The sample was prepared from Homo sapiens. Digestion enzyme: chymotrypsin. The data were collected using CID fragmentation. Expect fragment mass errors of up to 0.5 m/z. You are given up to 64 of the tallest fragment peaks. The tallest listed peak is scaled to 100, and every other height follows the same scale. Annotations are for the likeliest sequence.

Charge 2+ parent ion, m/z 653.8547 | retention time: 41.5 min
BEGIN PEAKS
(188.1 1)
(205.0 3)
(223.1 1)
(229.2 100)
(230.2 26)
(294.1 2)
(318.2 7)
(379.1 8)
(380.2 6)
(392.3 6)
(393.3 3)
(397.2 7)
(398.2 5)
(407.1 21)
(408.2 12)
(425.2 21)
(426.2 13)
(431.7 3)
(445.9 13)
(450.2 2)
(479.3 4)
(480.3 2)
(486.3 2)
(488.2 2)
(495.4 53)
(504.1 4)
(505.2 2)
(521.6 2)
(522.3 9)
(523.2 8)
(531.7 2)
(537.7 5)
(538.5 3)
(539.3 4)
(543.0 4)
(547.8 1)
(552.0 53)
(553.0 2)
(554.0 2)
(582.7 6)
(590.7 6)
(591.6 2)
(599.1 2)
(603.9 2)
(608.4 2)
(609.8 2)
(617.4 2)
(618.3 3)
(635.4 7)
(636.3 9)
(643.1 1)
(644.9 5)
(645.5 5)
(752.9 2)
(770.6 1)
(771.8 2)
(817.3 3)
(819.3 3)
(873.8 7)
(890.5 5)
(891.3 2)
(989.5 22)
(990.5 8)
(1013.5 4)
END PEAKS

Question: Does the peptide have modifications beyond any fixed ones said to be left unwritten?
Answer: No modification to report.

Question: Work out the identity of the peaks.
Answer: 552.0 = b(11)^2; 495.4 = b(10)^2; 989.5 = b(10); 445.9 = b(9)^2; 990.5 = b(10) M+1; 318.2 = y(2); 890.5 = b(9); 644.9 = precursor-H2O^2; 1013.5 = y(10); 205.0 = y(1); 819.3 = b(8); 617.4 = b(6)-NH3; 891.3 = b(9) M+1

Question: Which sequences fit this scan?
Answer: HRVGSPNAAVLW
Confidence in the match: 99%
Lower-ranked matches: none

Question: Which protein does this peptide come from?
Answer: Sulfhydryl oxidase 1 (QSOX1, O00391), residues 465 to 476.